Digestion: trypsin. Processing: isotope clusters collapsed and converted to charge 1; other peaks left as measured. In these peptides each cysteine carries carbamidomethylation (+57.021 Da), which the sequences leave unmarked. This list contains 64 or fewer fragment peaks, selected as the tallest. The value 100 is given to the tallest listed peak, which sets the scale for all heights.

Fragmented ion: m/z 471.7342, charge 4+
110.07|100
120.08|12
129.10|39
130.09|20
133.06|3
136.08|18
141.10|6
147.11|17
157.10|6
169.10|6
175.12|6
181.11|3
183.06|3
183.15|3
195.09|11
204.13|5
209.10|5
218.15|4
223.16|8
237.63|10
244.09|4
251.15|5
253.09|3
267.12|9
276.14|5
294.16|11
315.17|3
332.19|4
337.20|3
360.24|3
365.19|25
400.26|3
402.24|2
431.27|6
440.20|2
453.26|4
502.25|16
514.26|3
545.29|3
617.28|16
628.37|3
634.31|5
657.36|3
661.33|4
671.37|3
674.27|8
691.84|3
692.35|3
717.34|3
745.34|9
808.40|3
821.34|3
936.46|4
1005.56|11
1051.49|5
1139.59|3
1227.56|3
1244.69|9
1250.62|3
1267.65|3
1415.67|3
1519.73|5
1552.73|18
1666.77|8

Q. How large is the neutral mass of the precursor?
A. 1882.908 Da, where the mass equals 4 times (m/z − 1.00728).

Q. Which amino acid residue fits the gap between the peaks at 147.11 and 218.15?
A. Gap: 71.04 | Match: alanine (A) | Residue mass: 71.04

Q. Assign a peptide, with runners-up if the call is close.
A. HGVAHDQYYRPIDNAK 99%

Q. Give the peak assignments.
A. [(110.07, "imm(H)"), (129.10, "y1-H2O+"), (130.09, "y1-NH3+"), (136.08, "imm(Y)"), (147.11, "y1+"), (157.10, "GV internal"), (181.11, "AH-CO internal"), (195.09, "b2+"), (209.10, "AH internal"), (218.15, "y2+"), (244.09, "DQ internal"), (253.09, "HD internal"), (276.14, "b3-H2O+"), (294.16, "b3+"), (315.17, "y3-NH3+"), (332.19, "y3+"), (337.20, "a4+"), (365.19, "b4+"), (502.25, "b5+"), (617.28, "b6+"), (657.36, "y6+"), (691.84, "y11++"), (717.34, "a7+"), (745.34, "b7+"), (1139.59, "y9+"), (1227.56, "b10+"), (1250.62, "y10-NH3+"), (1267.65, "y10+"), (1519.73, "y12+"), (1552.73, "b13+"), (1666.77, "b14+")]

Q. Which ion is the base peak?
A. It is imm(H) at m/z 110.07: the immonium ion of histidine.

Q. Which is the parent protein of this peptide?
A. SFRICE_000780 (SFRICE_000780, A0A2H1WTZ4, Spodoptera frugiperda), residues 457 to 472; it is shared, with other genes numbering 1.

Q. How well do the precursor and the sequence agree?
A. Against the calculated m/z of 471.7341, the error is +0.1 ppm.

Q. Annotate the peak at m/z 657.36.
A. m/z: 657.36 | Ion: y6+ | Description: the last 6 residues (PIDNAK), charge 1+